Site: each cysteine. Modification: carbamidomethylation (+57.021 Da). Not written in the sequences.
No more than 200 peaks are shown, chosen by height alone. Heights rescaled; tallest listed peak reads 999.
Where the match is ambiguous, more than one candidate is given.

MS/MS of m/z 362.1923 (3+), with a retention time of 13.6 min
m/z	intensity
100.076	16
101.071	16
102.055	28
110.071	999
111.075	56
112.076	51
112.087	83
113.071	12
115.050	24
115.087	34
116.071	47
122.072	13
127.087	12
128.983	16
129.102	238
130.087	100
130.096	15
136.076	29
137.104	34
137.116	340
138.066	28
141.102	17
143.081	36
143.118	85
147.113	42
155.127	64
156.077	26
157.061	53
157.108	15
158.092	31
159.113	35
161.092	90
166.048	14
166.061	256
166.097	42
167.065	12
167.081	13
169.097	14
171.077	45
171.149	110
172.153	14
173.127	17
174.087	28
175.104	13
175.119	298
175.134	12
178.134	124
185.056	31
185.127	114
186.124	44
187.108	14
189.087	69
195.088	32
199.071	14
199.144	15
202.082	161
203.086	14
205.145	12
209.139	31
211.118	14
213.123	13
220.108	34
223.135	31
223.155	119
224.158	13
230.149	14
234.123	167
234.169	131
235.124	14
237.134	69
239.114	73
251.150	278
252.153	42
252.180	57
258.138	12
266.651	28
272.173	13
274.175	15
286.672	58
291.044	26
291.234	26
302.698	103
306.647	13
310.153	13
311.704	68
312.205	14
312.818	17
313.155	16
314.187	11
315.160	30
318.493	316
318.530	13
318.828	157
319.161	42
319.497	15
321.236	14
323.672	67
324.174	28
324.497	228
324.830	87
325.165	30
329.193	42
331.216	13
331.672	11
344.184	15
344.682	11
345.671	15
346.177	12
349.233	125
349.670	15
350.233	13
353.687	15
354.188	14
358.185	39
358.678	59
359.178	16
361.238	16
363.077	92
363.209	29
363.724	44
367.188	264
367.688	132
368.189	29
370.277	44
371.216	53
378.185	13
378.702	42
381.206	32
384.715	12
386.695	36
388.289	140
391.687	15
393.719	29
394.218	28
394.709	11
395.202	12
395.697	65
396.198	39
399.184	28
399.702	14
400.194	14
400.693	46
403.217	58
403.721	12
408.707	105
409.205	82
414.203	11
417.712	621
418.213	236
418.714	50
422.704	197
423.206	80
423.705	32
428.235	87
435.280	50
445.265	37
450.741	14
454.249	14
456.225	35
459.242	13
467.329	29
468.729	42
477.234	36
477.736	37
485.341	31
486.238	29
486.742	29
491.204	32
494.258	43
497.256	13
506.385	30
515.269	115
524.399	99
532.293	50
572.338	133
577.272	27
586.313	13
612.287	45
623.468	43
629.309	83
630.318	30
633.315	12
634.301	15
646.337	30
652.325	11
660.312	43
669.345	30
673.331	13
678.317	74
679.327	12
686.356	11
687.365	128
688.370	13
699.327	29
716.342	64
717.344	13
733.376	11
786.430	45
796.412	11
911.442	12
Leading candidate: LHTSNSGGRR (high, 99%)
PTMs: none; Monoisotopic mass: 1083.5534 Da; Bonds covered: 8 of 9; Source protein: Marginal zone B- and B1-cell-specific protein (MZB1, Q8WU39); Position in protein: 71-80; Species: Homo sapiens; Precursor neutral mass: 1083.555 Da; Residues whose order the peaks leave open: none
Ions assigned:
m/z 175.119: y1
m/z 331.216: y2
m/z 445.265: y4
m/z 223.135: y4 2+
m/z 532.293: y5
m/z 266.651: y5 2+
m/z 646.337: y6
m/z 323.672: y6 2+
m/z 733.376: y7
m/z 367.188: y7 2+
m/z 417.712: y8 2+
m/z 486.238: y9 2+
m/z 324.497: y9 3+
m/z 251.150: b2
m/z 157.108: y1-H2O
m/z 158.092: y1-NH3
m/z 371.216: y3-NH3
m/z 428.235: y4-NH3
m/z 515.269: y5-NH3
m/z 258.138: y5-NH3 2+
m/z 629.309: y6-NH3
m/z 315.160: y6-NH3 2+
m/z 716.342: y7-NH3
m/z 358.185: y7-H2O 2+
m/z 358.678: y7-NH3 2+
m/z 408.707: y8-H2O 2+
m/z 477.234: y9-H2O 2+
m/z 223.155: a2
m/z 202.082: internal SGG
m/z 110.071: imm(H)
m/z 112.087: imm(R-NH3)
m/z 111.075: imm(H) M+1
m/z 203.086: internal SGG M+1
m/z 224.158: a2 M+1
m/z 252.153: b2 M+1
m/z 324.174: y6 2+ M+1
m/z 324.830: y9 3+ M+1
m/z 325.165: y9 3+ M+2
m/z 359.178: y7-NH3 2+ M+1
m/z 367.688: y7 2+ M+1
m/z 368.189: y7 2+ M+2
m/z 409.205: y8-H2O 2+ M+1
m/z 418.213: y8 2+ M+1
m/z 418.714: y8 2+ M+2
m/z 477.736: y9-H2O 2+ M+1
m/z 486.742: y9 2+ M+1
m/z 630.318: y6-NH3 M+1
m/z 717.344: y7-NH3 M+1

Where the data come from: Organism(s): Homo sapiens. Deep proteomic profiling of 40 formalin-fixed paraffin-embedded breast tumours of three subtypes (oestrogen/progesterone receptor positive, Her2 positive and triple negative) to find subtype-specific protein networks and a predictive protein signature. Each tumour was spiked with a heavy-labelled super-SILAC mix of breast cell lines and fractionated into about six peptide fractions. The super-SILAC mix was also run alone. The sample: material: breast tumour tissue (FFPE) spiked with super-SILAC mix. Digestion protease: trypsin. Tandem mass spectra were obtained by HCD.